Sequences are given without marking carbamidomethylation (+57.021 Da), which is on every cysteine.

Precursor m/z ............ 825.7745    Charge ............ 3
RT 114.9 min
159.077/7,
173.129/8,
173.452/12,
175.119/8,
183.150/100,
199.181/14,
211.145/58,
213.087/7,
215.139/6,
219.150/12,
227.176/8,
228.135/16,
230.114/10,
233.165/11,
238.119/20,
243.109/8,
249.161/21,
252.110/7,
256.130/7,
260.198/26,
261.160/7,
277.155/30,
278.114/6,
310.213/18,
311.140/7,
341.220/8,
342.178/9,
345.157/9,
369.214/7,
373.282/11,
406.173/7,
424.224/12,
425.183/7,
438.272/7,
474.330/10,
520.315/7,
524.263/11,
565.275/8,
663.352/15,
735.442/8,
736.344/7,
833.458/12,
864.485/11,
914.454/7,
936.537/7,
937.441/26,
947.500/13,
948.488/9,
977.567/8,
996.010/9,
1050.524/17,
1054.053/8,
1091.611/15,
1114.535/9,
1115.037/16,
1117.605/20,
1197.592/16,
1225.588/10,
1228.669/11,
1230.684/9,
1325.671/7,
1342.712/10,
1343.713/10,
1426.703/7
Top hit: GTPIVQNYFLNHNIENFTLLK (very strong, 99%)
Molecular formula: C115H175N29O32
Calculated mass: 2474.2958 Da
Precursor error: +2.4 ppm
Explained intensity: 33%
Bond coverage: 12 of 20
Source protein: Transcriptional regulator, MarR family (HMPREF0397_0330, D5RAU5)
Residues: 169-189
Species: Fusobacterium nucleatum
Ions assigned: 159.077 [b2], 228.135 [a3], 238.119 [b3-H2O], 256.130 [b3], 260.198 [y2], 310.213 [PIV internal], 341.220 [a4], 342.178 [VQN internal], 369.214 [b4], 373.282 [y3], 406.173 [QNY internal], 424.224 [YFL internal], 425.183 [NYF internal], 438.272 [PIVQ internal], 474.330 [y4], 663.352 [y11-NH3 2+], 735.442 [y6], 864.485 [y7], 977.567 [y8], 996.010 [y16-NH3 2+], 1054.053 [y17 2+], 1091.611 [y9], 1228.669 [y10], 1342.712 [y11], 1343.713 [y11 iso1]

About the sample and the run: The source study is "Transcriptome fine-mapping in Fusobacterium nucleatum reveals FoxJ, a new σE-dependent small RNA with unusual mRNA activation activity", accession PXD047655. Origin (species): Fusobacterium nucleatum subsp. nucleatum ATCC 23726. Proteins were cut into peptides with trypsin. Fragmentation was carried out by HCD, with Orbitrap Fusion as the instrument.